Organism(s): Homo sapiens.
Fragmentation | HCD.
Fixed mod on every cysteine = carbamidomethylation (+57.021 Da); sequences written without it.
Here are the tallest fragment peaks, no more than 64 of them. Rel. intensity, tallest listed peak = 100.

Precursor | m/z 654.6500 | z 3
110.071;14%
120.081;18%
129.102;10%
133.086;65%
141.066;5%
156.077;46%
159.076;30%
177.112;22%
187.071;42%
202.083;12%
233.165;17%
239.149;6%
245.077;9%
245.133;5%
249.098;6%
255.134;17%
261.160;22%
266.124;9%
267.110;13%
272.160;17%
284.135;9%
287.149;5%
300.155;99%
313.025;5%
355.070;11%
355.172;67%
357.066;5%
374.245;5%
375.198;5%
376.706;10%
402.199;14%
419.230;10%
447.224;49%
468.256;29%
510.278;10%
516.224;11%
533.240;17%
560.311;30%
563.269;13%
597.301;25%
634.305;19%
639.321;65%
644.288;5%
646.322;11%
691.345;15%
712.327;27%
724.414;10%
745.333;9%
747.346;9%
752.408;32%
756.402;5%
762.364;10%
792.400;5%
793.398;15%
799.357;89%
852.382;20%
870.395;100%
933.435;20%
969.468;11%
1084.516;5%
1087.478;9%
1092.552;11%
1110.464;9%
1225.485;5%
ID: DAIFIMTSNVASDEIAQH - 99%
PTMs: none
Theoretical neutral mass: 1960.9200 Da
Mass error: +4.1 ppm
Bonds covered: 15 of 17
Protein match: Mitochondrial disaggregase (CLPB, Q9H078)
Protein's organism: Homo sapiens
Precursor neutral mass: 1960.928 Da
Order not shown by the fragments: D1-A2, S8-N9
Matched peaks: y1 156.08, y2 284.14, y3 355.17, y4 468.26, y5 597.30, y6 712.33, y7 799.36, y8 870.40, y9 969.47, b2 187.07, b3 300.16, b4 447.22, b5 560.31, b6 691.35, b7 792.40, y2-H2O 266.12, y2-NH3 267.11, y8-H2O 852.38, a2 159.08, a3 272.16, a4 419.23, internal SN 202.08, internal IF-CO 233.17, internal DE 245.08, internal IM 245.13, internal IF 261.16, internal IFI 374.25, internal TSNV 402.20, immonium H 110.07, immonium F 120.08